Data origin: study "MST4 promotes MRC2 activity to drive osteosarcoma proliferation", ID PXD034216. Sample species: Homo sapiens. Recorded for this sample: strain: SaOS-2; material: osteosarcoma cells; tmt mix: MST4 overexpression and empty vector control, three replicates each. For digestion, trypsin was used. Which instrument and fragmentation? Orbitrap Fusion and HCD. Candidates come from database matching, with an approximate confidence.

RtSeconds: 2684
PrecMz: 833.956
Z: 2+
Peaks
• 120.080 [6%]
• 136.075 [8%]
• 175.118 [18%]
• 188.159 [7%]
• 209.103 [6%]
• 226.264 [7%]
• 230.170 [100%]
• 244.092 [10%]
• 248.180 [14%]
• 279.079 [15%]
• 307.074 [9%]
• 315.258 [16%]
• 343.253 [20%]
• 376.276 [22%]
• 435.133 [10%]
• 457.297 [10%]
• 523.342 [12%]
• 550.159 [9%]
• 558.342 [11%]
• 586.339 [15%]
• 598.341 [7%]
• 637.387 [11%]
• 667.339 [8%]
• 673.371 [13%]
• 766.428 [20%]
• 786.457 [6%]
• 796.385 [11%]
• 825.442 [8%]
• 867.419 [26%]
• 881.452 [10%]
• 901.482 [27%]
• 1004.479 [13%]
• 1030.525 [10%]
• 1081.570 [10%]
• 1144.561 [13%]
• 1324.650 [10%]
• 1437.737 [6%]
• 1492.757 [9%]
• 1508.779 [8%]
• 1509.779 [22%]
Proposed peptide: (+229.16)-LNESLDENFK(+229.16)
Match probability: 99%
Runners-up: none
Chemical formula: C68[13C]8H121N15[15N]2O24
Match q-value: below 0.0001
Observed mass: 1665.897 Da
Residues whose order the peaks leave open: none
Interpreted peaks:
  120.080 imm(F)
  230.170 intact tag
  244.092 internal NE
  315.258 a1
  343.253 b1
  376.276 y1
  457.297 b2
  523.342 y2
  558.342 a3
  586.339 b3
  637.387 y3
  673.371 b4
  766.428 y4
  786.457 b5
  825.442 prec-NH3++
  881.452 y5
  901.482 b6
  1030.525 b7
  1081.570 y7
  1144.561 b8
  1324.650 y9